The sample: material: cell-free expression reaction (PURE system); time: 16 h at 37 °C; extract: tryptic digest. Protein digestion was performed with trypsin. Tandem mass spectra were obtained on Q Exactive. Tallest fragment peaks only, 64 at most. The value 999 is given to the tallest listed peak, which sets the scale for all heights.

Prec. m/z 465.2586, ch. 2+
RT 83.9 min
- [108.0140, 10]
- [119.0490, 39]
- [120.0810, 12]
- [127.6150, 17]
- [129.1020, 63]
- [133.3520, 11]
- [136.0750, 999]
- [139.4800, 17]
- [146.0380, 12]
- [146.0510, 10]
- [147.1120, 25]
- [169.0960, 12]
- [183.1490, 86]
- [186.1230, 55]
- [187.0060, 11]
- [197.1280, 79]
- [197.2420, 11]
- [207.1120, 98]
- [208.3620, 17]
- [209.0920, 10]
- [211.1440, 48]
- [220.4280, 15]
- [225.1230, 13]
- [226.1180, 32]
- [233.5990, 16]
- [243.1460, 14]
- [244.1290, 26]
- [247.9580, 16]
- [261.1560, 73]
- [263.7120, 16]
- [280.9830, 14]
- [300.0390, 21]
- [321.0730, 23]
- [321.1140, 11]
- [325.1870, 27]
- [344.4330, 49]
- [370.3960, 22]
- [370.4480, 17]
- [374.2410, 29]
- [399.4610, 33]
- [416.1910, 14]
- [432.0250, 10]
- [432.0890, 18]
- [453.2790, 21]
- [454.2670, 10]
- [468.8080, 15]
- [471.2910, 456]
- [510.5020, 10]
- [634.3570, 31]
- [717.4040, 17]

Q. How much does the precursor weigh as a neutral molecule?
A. 928.503 Da. Working: subtract the proton mass 1.00728 from the m/z, then multiply by 2.

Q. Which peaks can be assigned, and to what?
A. y1 (147.1120); y2 (261.1560); y3 (374.2410); y4 (471.2910); y5 (634.3570); b2 (225.1230); y1-H2O (129.1020); y2-H2O (243.1460); y2-NH3 (244.1290); y4-H2O (453.2790); y4-NH3 (454.2670); b2-H2O (207.1120); a2 (197.1280); int PI-CO (183.1490); int PI (211.1440); int PIN (325.1870); Imm-Y (136.0750)

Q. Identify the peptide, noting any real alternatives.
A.
#1 [-17.0265]-QLAYPINK (0.99)